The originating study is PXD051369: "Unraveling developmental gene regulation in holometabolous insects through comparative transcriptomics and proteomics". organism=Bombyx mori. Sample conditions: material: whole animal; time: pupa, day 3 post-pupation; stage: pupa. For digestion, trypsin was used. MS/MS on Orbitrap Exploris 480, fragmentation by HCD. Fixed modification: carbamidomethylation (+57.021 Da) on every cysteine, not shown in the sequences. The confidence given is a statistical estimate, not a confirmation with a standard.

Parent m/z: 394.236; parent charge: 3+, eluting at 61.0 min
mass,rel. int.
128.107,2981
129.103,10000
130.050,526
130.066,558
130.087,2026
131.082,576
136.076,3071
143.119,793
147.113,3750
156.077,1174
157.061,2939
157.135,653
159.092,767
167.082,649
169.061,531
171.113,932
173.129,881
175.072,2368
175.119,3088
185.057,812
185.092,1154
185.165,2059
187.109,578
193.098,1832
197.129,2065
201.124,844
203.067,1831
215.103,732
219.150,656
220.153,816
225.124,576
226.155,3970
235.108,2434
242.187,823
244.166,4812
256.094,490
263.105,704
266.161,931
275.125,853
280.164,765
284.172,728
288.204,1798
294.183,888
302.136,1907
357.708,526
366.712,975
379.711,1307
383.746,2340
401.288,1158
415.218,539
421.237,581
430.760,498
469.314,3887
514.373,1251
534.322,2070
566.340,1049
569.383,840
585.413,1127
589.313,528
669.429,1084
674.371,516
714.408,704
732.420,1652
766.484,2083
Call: SDVIPSIPKPK
Assignment confidence: firm, 99%
Calculated mass: 1179.6863 Da
Intensity explained: 42%
Bonds covered: 7 of 10
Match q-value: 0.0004
Protein: Arf-GAP domain-containing protein (101740777, A0A8R2ASQ8)
Organism: Bombyx mori
Order taken from the database: S1-D2, S6-I7, P8-K9
Peak annotations:
mz,ion
129.103,y1-H2O
244.166,y2
226.155,y2-H2O
469.314,y4
147.113,y1
175.072,a2
383.746,y7^2
766.484,y7
130.087,y1-NH3
302.136,b3
203.067,b2
669.429,y6
185.057,b2-H2O
415.218,b4